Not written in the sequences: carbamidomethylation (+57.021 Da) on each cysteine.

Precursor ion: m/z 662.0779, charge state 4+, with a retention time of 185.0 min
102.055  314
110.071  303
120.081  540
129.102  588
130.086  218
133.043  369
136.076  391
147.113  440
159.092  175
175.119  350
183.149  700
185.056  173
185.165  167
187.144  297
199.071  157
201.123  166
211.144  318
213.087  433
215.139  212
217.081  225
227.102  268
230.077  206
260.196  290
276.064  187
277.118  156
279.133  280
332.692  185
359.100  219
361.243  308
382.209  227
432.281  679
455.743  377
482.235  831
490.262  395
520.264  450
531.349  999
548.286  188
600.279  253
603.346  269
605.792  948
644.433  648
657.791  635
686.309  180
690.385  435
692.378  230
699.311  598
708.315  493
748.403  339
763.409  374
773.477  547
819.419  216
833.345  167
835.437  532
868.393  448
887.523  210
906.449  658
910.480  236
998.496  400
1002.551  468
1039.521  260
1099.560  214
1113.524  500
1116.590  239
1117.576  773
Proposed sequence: KESHPLAFECDTLDNNEIVATIK via the M+1 peak (likely, 70%); else KESHPLAFECDTLDN[Deamidated]NEIVATIK (long shot, 20%)
Either deamidation, or the instrument picked a heavier isotope.
Protein's organism: Homo sapiens | Measured neutral mass: 2644.282 Da (M+1 peak)
Interpreted peaks under the best match:
102.055	immonium E
110.071	immonium H
120.081	immonium F
129.102	y1-H2O
130.086	y1-NH3
133.043	immonium C(cam)
147.113	y1
183.149	internal PL-CO
187.144	internal TL-CO
199.071	internal ES-H2O
211.144	internal PL
215.139	internal TL
217.081	internal ES
230.077	internal DN
260.196	y2
276.064	internal CD
277.118	internal FE
361.243	y3
382.209	b7²⁺
432.281	y4
455.743	b8²⁺
482.235	b4
520.264	b9²⁺
531.349	y5
600.279	b10²⁺
644.433	y6
657.791	b11²⁺
692.378	b6
699.311	b12-H2O²⁺
708.315	b12²⁺
763.409	b7
773.477	y7
887.523	y8
910.480	b8
1039.521	b9
1099.560	y10-NH3
1116.590	y10

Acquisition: Source species: Homo sapiens. Experimental condition: material: ejaculated spermatozoa. The proteins had been digested by trypsin. Fragment ions were generated by HCD.